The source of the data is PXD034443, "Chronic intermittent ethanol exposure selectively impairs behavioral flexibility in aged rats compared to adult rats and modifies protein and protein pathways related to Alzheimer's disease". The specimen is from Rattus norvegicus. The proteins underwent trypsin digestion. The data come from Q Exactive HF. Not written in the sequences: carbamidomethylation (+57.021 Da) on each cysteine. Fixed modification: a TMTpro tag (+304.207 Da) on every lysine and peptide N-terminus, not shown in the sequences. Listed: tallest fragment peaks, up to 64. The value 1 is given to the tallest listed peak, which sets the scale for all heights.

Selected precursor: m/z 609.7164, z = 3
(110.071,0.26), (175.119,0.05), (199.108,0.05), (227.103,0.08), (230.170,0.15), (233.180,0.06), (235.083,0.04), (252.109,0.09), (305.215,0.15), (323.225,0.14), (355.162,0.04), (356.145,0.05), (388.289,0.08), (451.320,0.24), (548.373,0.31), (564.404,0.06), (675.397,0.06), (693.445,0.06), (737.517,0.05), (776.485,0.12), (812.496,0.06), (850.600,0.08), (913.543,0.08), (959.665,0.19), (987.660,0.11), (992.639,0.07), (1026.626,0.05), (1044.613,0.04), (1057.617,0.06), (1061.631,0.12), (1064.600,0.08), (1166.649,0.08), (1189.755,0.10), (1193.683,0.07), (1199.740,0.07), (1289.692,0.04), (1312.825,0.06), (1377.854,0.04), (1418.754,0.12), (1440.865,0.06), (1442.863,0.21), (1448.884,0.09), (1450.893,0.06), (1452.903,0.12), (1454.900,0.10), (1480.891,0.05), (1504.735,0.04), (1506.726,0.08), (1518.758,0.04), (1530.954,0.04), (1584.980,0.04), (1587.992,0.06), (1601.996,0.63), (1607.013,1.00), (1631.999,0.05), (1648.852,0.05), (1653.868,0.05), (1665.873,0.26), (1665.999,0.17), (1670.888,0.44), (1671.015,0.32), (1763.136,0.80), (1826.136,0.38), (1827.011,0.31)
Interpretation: KLHM(+15.99)ELK
Confidence: probable
Runners-up: -
Modifications: oxidation on M4 | Calculated mass: 1826.1270 Da | Error: +0.2 ppm | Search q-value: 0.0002 | Protein match: Rho-associated protein kinase 2 (Rock2, Q62868) | Taxon: Rattus norvegicus | Precursor neutral mass: 1826.127 Da | Residues the ladder does not order: none
Assigned peaks:
451.32: y1
564.40: y2
693.45: y3
737.52: b1
850.60: b2
987.66: b3
776.49: y4-CH4SO
913.54: y5-CH4SO
1026.63: y6-CH4SO
1199.74: b5-CH4SO
1312.83: b6-CH4SO
959.67: a3
110.07: Imm-H
305.22: whole tag